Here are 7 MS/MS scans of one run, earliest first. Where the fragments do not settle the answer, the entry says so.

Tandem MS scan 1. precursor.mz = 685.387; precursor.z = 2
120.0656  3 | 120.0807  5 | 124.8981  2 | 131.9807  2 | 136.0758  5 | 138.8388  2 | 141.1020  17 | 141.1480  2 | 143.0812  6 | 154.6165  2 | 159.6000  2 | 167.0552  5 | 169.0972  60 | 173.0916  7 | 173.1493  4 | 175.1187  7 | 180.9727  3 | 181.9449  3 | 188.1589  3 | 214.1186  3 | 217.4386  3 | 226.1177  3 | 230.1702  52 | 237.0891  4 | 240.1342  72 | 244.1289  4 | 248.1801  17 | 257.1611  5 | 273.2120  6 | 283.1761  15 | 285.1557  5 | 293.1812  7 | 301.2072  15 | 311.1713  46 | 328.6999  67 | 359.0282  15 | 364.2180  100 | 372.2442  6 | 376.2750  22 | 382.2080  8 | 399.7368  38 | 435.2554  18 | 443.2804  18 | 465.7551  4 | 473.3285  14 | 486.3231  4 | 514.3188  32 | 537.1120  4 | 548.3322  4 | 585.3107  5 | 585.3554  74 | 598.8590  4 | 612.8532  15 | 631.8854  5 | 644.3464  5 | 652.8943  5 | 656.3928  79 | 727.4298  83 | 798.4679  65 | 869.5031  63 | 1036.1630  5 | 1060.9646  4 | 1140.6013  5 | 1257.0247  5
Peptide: [+229.1629]-AAAAAAAAAPAAAAT [confident, 99%]
Chemical formula: C56[13C]4H101N16[15N]O19 | Backbone bonds with an ion: 10 of 14 | Cleavage: one end was not made by the enzyme | Order not shown by the fragments: P10-A14
Peak labels:
y(1): 120.0656
b(1): 301.2072
b(2): 372.2442
b(3): 443.2804
b(4): 514.3188
b(5): 585.3554
b(6): 656.3928
b(7): 727.4298
b(8): 798.4679
b(9): 869.5031
y(2)-18: 173.0916
y(3)-18: 244.1289
a(1): 273.2120
a(4): 486.3231
int. AAA: 214.1186
int. AAP: 240.1342
int. AAAA: 285.1557
int. AAAP: 311.1713
int. PAAAA: 382.2080
whole tag: 230.1702

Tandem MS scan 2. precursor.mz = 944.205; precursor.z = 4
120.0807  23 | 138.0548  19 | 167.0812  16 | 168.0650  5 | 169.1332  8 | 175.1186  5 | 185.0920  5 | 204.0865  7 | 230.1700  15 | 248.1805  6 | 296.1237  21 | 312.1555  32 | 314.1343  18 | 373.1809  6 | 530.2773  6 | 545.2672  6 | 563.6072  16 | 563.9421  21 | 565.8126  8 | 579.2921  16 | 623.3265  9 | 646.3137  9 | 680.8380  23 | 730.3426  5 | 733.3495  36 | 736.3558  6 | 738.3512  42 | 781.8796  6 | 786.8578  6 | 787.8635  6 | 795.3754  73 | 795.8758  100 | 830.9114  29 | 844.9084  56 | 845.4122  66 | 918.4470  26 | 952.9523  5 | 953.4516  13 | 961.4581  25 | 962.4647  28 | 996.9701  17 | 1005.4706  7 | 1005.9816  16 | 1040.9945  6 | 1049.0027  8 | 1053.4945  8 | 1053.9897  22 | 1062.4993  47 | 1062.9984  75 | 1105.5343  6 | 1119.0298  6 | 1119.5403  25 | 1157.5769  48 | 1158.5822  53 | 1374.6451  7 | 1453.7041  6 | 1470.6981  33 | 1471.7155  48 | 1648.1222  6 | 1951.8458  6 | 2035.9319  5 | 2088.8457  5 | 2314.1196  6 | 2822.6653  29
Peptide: [+229.1629]-NGEENK[+229.1629]DDDNVFSSNLPSEPVDISTAM[+15.9949]SER isolated at M+3 [likely, 75%]; else [+229.1629]-NGEENK[+229.1629]DDDNVFSSNLPSEP[+15.9949]VDISTAMSER isolated at M+3 [unlikely, 5%]; else [+229.1629]-NGEENK[+229.1629]DDDNVFSSNLP[+15.9949]SEPVDISTAMSER isolated at M+3 [unlikely, 5%]
Peak labels, taking the likeliest candidate:
y(1): 175.1186
b(3): 530.2773
b(6)(2+): 565.8126
b(7)(2+): 623.3265
b(8)(2+): 680.8380
b(9)(2+): 738.3512
b(10)(2+): 795.3754
b(11)(2+): 844.9084
b(12)(2+): 918.4470
b(14)(2+): 1005.4706
b(15)(2+): 1062.4993
b(16)(2+): 1119.0298
y(3)-18: 373.1809
y(5)-64: 545.2672
y(6)-64: 646.3137
y(7)-64: 733.3495
y(9)-64: 961.4581
y(11)-64: 1157.5769
y(14)-64: 1470.6981
b(10)-17(2+): 786.8578
b(13)-18(2+): 952.9523
b(13)-17(2+): 953.4516
b(14)-17(2+): 996.9701
b(15)-18(2+): 1053.4945
b(15)-17(2+): 1053.9897
int. PSE-18: 296.1237
int. PVD: 312.1555
int. PSE: 314.1343
imm. F: 120.0807
whole tag: 230.1700
b(10)(2+)+i: 795.8758
b(11)(2+)+i: 845.4122
y(9)-64+i: 962.4647
b(15)(2+)+i: 1062.9984
b(16)(2+)+i: 1119.5403
y(11)-64+i: 1158.5822

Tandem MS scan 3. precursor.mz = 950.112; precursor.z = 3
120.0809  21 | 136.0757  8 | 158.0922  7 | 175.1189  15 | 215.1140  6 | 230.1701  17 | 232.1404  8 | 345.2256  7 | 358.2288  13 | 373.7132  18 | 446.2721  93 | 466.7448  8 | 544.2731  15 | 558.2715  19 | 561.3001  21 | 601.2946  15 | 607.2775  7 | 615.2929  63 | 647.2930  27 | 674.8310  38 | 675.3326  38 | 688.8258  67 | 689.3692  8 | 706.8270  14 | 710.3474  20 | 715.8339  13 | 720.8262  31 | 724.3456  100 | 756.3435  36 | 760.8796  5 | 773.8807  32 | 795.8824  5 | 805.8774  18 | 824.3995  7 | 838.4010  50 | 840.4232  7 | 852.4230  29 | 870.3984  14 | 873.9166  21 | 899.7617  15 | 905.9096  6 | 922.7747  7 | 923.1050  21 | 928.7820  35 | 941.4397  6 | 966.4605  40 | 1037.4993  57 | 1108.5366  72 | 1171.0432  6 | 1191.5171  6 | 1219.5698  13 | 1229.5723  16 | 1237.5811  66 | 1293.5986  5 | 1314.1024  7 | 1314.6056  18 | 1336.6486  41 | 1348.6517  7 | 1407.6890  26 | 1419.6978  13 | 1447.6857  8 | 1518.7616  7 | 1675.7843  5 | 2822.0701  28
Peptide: [+229.1629]-QMREM[+15.9949]EENFAVEAANYQDTIGR isolated at M+1 [likely, 80%]; else [+229.1629]-QM[+15.9949]REMEENFAVEAANYQDTIGR isolated at M+1 [unlikely, 20%]
Peak labels, taking the likeliest candidate:
y(1): 175.1189
y(2): 232.1404
y(3): 345.2256
y(4): 446.2721
y(5): 561.3001
y(7): 852.4230
y(8): 966.4605
y(9): 1037.4993
y(10): 1108.5366
y(11): 1237.5811
y(12): 1336.6486
y(13): 1407.6890
b(1): 358.2288
b(8)(2+): 647.2930
b(9)(2+): 720.8262
b(10)(2+): 756.3435
b(11)(2+): 805.8774
b(12)(2+): 870.3984
b(13)(2+): 905.9096
b(14)(2+): 941.4397
y(1)-17: 158.0922
y(2)-17: 215.1140
y(5)-17: 544.2731
y(11)-18: 1219.5698
b(8)-64: 1229.5723
b(10)-64: 1447.6857
b(12)-64: 1675.7843
imm. F: 120.0809
imm. Y: 136.0757
whole tag: 230.1701

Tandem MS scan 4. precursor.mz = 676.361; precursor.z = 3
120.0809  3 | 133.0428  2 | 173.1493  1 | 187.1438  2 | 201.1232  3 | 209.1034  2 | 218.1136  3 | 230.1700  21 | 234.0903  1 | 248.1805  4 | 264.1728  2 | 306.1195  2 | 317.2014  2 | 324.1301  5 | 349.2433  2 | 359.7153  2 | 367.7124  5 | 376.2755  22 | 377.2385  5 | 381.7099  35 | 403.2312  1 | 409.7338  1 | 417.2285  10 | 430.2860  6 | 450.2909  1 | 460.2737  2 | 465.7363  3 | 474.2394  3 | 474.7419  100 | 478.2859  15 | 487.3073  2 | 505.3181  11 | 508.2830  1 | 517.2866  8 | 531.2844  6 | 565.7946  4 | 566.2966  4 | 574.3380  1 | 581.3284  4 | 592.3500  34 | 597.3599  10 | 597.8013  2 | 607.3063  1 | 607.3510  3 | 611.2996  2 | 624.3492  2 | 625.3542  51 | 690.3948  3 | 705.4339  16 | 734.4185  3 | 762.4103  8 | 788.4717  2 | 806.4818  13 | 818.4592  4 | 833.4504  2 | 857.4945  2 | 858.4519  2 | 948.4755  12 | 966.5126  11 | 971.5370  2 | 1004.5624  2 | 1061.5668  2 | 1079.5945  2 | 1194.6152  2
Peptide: [+229.1629]-FTFHADIC[+57.0215]TLSEK[+229.1629] [confident, 99%]
Chemical formula: C86[13C]8H145N19[15N]2O26S | Backbone bonds with an ion: 12 of 12 | Cleavage: one end was not made by the enzyme | Order not shown by the fragments: none
Peak labels:
y(1): 376.2755
y(2): 505.3181
y(3): 592.3500
y(4): 705.4339
y(5): 806.4818
y(6): 966.5126
y(7): 1079.5945
y(8): 1194.6152
b(1): 377.2385
b(2): 478.2859
b(3): 625.3542
b(4): 762.4103
b(4)(2+): 381.7099
b(5): 833.4504
b(5)(2+): 417.2285
b(6): 948.4755
b(6)(2+): 474.7419
b(7): 1061.5668
b(7)(2+): 531.2844
b(8)(2+): 611.2996
y(2)-18: 487.3073
y(3)-18: 574.3380
y(5)-18: 788.4717
b(2)-18: 460.2737
b(6)-18(2+): 465.7363
a(1): 349.2433
a(2): 450.2909
a(3): 597.3599
a(4): 734.4185
int. LS: 201.1232
int. HA: 209.1034
int. HAD: 324.1301
imm. F: 120.0809
imm. C(cam): 133.0428
whole tag: 230.1700

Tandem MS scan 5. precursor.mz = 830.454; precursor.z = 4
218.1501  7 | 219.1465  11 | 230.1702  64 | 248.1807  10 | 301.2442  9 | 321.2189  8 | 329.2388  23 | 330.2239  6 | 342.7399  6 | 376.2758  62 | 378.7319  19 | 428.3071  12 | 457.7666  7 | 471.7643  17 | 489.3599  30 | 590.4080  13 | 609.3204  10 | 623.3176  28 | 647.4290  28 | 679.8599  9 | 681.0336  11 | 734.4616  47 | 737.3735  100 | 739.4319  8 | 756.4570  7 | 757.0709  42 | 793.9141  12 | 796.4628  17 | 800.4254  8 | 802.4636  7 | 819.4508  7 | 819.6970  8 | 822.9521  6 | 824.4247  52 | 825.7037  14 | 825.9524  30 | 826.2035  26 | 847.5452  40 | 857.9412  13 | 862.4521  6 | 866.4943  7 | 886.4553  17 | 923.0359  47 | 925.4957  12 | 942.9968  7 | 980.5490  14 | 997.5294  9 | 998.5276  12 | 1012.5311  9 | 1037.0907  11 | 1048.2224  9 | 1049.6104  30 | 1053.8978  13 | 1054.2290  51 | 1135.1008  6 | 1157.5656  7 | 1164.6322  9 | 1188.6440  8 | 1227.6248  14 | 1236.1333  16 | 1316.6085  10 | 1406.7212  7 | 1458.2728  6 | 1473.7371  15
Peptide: [+229.1629]-VVGRN[+0.9840]GESSELDLQGIRIDSDISGTLK[+229.1629] isolated at M+1 [probable, 90%]
Chemical formula: C135[13C]8H243N37[15N]2O50 | Backbone bonds with an ion: 21 of 26 | Order not shown by the fragments: G3-R4, G6-E7, S8-E10, S20-D21
Peak labels:
y(1): 376.2758
y(2): 489.3599
y(3): 590.4080
y(4): 647.4290
y(5): 734.4616
y(6): 847.5452
y(8): 1049.6104
y(9): 1164.6322
y(13)(2+): 802.4636
y(14)(2+): 866.4943
y(15)(2+): 923.0359
y(16)(2+): 980.5490
y(17)(2+): 1037.0907
y(20)(2+): 1188.6440
b(1): 329.2388
b(2): 428.3071
b(4)(2+): 321.2189
b(5): 756.4570
b(5)(2+): 378.7319
b(7)(2+): 471.7643
b(10)(2+): 623.3176
b(11)(2+): 679.8599
b(12): 1473.7371
b(12)(2+): 737.3735
b(13)(2+): 793.9141
b(14)(2+): 857.9412
b(15)(2+): 886.4553
b(16)(2+): 942.9968
b(17)(3+): 681.0336
b(19)(2+): 1135.1008
b(19)(3+): 757.0709
b(21)(2+): 1236.1333
b(21)(3+): 824.4247
b(5)-17: 739.4319
b(7)-17: 925.4957
b(8)-17: 1012.5311
b(10)-18: 1227.6248
b(25)-17(2+): 1406.7212
a(1): 301.2442
parent-18(4+): 825.7037
parent-17(4+): 825.9524
whole tag: 230.1702
parent-17(4+)+i: 826.2035

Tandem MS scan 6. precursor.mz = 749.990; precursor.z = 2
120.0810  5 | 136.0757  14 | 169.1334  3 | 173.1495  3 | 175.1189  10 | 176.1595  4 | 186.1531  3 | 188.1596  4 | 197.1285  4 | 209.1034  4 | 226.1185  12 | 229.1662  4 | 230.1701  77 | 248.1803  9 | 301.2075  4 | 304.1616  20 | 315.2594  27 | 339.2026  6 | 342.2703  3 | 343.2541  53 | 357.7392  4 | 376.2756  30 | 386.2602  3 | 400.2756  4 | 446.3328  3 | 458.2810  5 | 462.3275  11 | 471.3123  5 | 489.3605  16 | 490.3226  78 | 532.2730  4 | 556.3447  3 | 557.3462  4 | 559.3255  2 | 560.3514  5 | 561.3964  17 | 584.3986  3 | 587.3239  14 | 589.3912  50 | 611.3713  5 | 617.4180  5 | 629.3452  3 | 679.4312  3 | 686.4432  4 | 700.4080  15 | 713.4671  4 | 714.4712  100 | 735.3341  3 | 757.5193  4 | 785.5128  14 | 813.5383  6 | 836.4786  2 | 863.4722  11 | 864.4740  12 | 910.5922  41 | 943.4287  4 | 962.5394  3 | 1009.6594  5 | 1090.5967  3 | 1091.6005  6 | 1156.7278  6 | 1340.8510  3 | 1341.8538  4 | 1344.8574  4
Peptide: [+229.1629]-IFVPVPQLK[+229.1629] [confident, 99%]
Chemical formula: C68[13C]8H125N13[15N]2O15 | Backbone bonds with an ion: 8 of 8 | Cleavage: one end was not made by the enzyme | Order not shown by the fragments: none
Peak labels:
y(1): 376.2756
y(2): 489.3605
y(3): 617.4180
y(4): 714.4712
y(4)(2+): 357.7392
y(5): 813.5383
y(6): 910.5922
y(7): 1009.6594
y(8): 1156.7278
b(1): 343.2541
b(2): 490.3226
b(3): 589.3912
b(4): 686.4432
b(5): 785.5128
a(1): 315.2594
a(2): 462.3275
a(3): 561.3964
a(5): 757.5193
int. VP-28: 169.1334
int. VP: 197.1285
int. PQ: 226.1185
int. PQL: 339.2026
imm. F: 120.0810
whole tag: 230.1701

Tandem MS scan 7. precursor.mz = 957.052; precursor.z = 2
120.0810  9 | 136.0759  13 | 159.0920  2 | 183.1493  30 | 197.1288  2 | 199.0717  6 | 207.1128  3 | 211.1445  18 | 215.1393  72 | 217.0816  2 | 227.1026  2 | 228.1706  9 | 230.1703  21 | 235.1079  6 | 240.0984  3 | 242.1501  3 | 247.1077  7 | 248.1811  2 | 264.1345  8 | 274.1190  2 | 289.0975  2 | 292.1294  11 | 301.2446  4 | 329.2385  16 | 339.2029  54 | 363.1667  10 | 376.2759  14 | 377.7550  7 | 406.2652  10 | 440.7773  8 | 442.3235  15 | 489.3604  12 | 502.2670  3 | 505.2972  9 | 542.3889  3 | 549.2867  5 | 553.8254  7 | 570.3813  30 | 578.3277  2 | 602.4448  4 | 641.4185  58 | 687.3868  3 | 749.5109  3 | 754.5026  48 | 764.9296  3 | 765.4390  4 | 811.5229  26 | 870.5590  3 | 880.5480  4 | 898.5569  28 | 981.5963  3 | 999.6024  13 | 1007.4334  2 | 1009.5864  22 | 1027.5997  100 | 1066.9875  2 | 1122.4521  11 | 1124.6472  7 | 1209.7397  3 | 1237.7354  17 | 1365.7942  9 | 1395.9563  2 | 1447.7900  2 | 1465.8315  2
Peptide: [+229.1629]-VLQALGSEPIQYAVPV [confident, 99%]
Chemical formula: C86[13C]4H146N19[15N]O25 | Backbone bonds with an ion: 12 of 15 | Cleavage: one end was not made by the enzyme | Order not shown by the fragments: Y12-V14, P15-V16
Peak labels:
y(2): 215.1393
b(1): 329.2385
b(2): 442.3235
b(3): 570.3813
b(4): 641.4185
b(5): 754.5026
b(6): 811.5229
b(7): 898.5569
b(8): 1027.5997
b(9): 1124.6472
b(10): 1237.7354
b(11): 1365.7942
y(2)-18: 197.1288
b(7)-18: 880.5480
b(8)-18: 1009.5864
a(1): 301.2446
a(3): 542.3889
a(7): 870.5590
a(8): 999.6024
a(10): 1209.7397
int. PI-28: 183.1493
int. SE-18: 199.0717
int. YA-28: 207.1128
int. PI: 211.1445
int. SE: 217.0816
int. EP: 227.1026
int. YA: 235.1079
int. LQ: 242.1501
int. QY-28: 264.1345
int. QY: 292.1294
int. PIQ: 339.2029
int. QYA: 363.1667
int. PIQY: 502.2670
imm. Y: 136.0759
whole tag: 230.1703

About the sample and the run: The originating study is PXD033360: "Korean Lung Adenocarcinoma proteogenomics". The sample was sourced from Homo sapiens. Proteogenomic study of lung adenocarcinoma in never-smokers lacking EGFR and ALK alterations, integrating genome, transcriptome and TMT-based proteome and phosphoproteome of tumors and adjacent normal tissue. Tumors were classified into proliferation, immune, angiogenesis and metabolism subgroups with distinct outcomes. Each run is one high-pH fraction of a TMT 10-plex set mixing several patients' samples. Sample details: material: lung tissue; clinical group: never-smoker lung adenocarcinoma without EGFR or ALK alteration; extract: tryptic peptides, high-pH reversed-phase fraction, global proteome; fraction: 11. The peptides result from digestion with trypsin. Acquired on Q Exactive with HCD.